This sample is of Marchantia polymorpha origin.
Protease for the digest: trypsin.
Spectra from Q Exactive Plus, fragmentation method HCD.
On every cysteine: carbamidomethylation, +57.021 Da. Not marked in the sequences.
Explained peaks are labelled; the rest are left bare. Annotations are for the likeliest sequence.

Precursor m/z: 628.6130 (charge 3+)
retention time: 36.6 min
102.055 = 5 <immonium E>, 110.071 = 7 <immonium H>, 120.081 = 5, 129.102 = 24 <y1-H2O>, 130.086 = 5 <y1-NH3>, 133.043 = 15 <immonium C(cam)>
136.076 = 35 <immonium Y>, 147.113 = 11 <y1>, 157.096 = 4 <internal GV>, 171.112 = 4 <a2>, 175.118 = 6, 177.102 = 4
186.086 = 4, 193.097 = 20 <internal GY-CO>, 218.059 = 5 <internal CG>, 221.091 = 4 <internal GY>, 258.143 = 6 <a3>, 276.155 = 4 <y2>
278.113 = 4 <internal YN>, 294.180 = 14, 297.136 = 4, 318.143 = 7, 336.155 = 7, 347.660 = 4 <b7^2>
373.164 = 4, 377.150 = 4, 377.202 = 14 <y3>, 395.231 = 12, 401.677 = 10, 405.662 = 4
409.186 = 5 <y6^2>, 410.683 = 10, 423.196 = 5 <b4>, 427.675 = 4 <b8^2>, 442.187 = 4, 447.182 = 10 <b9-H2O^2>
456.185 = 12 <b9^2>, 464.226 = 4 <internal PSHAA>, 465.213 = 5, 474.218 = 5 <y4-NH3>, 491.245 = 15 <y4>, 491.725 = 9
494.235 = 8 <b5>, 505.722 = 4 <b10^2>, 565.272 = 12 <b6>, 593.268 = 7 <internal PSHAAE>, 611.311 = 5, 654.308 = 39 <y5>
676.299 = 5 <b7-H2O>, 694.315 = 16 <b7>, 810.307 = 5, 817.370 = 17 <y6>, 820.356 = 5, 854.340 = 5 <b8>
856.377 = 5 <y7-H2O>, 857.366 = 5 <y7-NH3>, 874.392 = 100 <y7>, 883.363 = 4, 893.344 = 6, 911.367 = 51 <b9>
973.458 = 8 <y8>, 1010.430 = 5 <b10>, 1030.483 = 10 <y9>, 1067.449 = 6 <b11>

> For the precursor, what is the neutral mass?
Take the m/z, subtract 1.00728, multiply what remains by 3, and you get 1882.817 Da.

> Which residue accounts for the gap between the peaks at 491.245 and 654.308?
With a residue mass of 163.063, tyrosine (Y) matches the gap of 163.063.

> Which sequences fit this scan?
TPSHAAECGVGYYNTEK, 0.99

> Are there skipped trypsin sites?
There are none.